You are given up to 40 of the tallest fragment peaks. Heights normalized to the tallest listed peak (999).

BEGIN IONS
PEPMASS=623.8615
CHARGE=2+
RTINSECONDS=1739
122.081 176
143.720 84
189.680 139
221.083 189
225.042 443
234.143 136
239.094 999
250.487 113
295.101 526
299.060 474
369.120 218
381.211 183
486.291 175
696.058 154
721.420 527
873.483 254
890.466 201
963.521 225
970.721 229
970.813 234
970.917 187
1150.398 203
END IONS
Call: LGLNQVQIFSK
Confidence: highly likely
Precursor mass error: +0.3 ppm
Bond coverage: 4 of 10
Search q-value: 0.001
Protein match: Uncharacterized protein (SS50377_14318, V6LM35)
Residues: 130-140
Taxon: Spironucleus salmonicida
What each peak is:
234.143,y2
381.211,y3
721.420,y6
963.521,y8

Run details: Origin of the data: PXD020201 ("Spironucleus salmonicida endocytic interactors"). Material from Spironucleus salmonicida was analysed. The sample: extract: native anti-HA co-immunoprecipitation eluate. Protease for the digest: trypsin. The peptides were measured on Orbitrap Fusion Lumos.